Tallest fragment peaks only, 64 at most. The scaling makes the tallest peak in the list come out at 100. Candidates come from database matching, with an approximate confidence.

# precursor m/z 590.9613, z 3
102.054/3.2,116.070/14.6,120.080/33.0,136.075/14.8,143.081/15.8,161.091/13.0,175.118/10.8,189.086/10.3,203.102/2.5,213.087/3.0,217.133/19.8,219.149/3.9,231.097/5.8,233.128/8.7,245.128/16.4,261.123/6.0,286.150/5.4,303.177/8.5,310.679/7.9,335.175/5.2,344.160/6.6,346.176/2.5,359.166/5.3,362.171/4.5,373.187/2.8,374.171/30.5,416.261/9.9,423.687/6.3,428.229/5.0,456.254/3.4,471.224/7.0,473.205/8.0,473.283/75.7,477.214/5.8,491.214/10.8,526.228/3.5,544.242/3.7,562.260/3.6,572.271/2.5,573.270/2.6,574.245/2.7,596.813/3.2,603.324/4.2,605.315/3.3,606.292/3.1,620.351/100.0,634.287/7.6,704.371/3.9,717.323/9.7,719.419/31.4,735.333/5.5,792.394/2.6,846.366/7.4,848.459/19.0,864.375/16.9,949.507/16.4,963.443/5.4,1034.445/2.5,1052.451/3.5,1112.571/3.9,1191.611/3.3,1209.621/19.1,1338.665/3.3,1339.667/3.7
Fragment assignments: 175.118 [y(1) +R], 303.177 [y(2) +Q], 416.261 [y(3) +L], 473.283 [y(4) +G], 620.351 [y(5) +F], 310.679 [y(5)^2+], 719.419 [y(6) +V], 848.459 [y(7) +E], 949.507 [y(8) +T], 1112.571 [y(9) +Y], 1209.621 [y(10) +P], 605.315 [y(10)^2+], 1338.665 [y(11) +Q(deam)], 189.086 [b(2) +ST], 1052.451 [b(9)], 286.150 [y(2)-NH3], 456.254 [y(4)-NH3], 603.324 [y(5)-NH3], 1191.611 [y(10)-H2O], 544.242 [b(5)-H2O], 1034.445 [b(9)-H2O], 161.091 [a(2)], 203.102 [int(TE-CO)], 213.087 [int(TE-H2O)], 217.133 [int(PF-CO)], 231.097 [int(TE)], 233.128 [int(PY-CO)], 245.128 [int(PF)], 261.123 [int(PY)], 344.160 [int(PYT-H2O)], 346.176 [int(TPF)], 362.171 [int(PYT)], 374.171 [int(PFQ(deam))], 471.224 [int(PFQ(deam)P)], 491.214 [int(Q(deam)PYT)], 634.287 [int(PFQ(deam)PY)], 735.333 [int(PFQ(deam)PYT)], 102.054 [imm(E)], 120.080 [imm(F)], 136.075 [imm(Y)], 1339.667 [y(11) iso1]
Likeliest peptide: STPFQ(deam)PYTEVFGLQR
Reliability: 98%
Not ruled out: none close
Modifications: deamidation on Q5 | Elemental formula: C82H119N19O25 | Monoisotopic mass: 1769.8625 Da | Mass error: -0.2 ppm | Intensity explained: 80% | Bond coverage: 12 of 14 | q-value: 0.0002 | Neutral mass: 1769.862 Da

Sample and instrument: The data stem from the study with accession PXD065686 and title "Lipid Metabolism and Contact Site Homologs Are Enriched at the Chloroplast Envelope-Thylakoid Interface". Species: Lathyrus oleraceus. The sample: material: chloroplast membrane fraction; extract: sucrose gradient membrane fraction, in-gel tryptic digest. Protease for the digest: trypsin. Data acquired on Orbitrap Eclipse.